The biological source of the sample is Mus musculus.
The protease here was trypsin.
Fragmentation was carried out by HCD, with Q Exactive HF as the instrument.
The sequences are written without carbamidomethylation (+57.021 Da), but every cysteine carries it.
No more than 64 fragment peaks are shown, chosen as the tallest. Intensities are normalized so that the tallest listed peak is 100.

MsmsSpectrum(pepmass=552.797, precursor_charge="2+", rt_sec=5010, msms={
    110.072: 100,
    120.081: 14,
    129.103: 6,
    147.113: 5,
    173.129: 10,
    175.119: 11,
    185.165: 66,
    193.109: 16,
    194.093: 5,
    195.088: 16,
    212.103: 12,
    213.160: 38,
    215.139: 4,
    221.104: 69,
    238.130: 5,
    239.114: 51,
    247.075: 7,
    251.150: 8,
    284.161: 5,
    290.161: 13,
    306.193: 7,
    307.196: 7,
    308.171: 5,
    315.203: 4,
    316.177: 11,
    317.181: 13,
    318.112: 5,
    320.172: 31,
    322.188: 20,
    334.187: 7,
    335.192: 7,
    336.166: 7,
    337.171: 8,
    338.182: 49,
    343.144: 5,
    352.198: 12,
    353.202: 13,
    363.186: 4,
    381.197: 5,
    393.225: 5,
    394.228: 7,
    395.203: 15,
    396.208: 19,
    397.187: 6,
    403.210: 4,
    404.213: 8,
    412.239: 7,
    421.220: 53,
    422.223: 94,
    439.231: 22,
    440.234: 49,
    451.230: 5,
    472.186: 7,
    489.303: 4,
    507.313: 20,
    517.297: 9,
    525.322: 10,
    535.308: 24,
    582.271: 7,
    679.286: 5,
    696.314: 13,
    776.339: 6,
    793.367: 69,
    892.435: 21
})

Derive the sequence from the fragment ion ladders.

With m/z 552.797 and charge 2+, the precursor has a neutral mass of 1103.579 Da.

From the C-terminus, the y series, with water plus one proton (19.018) as its origin:
y1 175.119: +156.101 = R
y2 322.188: +147.069 = F
y3 451.230: +129.042 = E
y4 582.271: +131.041 = M
y5 696.314: +114.043 = N
y6 793.367: +97.053 = P
y7 892.435: +99.068 = V
Difference between MH+ and the last y ion: 212.15 = perhaps L/I + V (order unknown)

These singly charged ions give only part of the sequence: {212.15}VPNMEFR.

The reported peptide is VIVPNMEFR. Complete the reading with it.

212.15 = VI (calculated 212.152)
The peptide's calculated mass is 1103.580 Da.

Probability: 99%
Peak identities: y6 793.37 | a2 185.17 | b2 213.16 | y7 892.44 | y2 322.19 | imm(F) 120.08 | y5 696.31 | y1 175.12 | y4 582.27 | int PNME 472.19 | y6^2+ 397.19 | y6-17 776.34 | y5-17 679.29 | int PNM 343.14 | y3 451.23